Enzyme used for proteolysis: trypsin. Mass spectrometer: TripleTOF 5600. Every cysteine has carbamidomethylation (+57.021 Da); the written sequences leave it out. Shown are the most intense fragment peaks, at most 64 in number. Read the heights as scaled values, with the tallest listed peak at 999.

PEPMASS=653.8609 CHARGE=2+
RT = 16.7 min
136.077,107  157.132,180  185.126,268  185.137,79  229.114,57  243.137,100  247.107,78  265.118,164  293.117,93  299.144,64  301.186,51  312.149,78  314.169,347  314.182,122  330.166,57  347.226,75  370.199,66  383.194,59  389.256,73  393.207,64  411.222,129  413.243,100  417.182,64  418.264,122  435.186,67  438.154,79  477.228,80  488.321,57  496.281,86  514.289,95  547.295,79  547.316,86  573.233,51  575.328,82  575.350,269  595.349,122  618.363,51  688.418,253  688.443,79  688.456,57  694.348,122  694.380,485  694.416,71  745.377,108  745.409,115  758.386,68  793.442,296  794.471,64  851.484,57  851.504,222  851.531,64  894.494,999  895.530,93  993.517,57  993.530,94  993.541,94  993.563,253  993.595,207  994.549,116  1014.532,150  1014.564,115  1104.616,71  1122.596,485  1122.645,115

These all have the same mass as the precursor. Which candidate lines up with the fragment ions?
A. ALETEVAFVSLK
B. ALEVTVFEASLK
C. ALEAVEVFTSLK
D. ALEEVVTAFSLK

B: ALEVTVFEASLK. The b and y ion matches total 5 for A, 12 for B, 7 for C and 5 for D.

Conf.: 0.90
Explained peaks: a2 157.13 | b2 185.13 | b3 314.17 | EVT internal 330.17 | y3 347.23 | b4 413.24 | y4 418.26 | FEAS internal 435.19 | b5-H2O 496.28 | b5 514.29 | y5 547.32 | b6-H2O 595.35 | y6 694.38 | y7 793.44 | y8 894.49 | y9 993.56 | y10 1122.60